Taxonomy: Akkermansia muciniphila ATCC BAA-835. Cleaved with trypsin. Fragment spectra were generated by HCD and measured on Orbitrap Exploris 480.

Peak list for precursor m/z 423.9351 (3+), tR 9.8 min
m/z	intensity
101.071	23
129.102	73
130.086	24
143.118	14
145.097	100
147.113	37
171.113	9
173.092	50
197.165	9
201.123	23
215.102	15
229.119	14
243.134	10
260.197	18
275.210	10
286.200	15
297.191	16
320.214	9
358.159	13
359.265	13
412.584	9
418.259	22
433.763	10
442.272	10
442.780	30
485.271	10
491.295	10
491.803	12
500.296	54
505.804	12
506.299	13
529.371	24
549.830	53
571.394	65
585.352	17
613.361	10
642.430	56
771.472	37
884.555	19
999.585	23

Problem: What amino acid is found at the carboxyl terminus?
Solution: That is lysine (K).

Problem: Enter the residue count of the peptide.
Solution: It contains 11 residues.

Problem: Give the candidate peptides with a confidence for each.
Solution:
  KIQDKQAVVLK (confident, 99%)

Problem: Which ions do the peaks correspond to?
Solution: {"immonium Q": 101.071, "y1-H2O": 129.102, "y1-NH3": 130.086, "y1": 147.113, "y2": 260.197, "y3": 359.265, "p-NH3+++": 418.259, "b4": 485.271, "b9++": 505.804, "y9-NH3++": 506.299, "y5": 529.371, "b5": 613.361}
Likely also present: TAVDLEAPAKKK, charge 3, m/z 424.25; its peaks: b2 173.092, y2 275.210, y5 571.394, y6 642.430, y7 771.472, y8 884.555, y9 999.585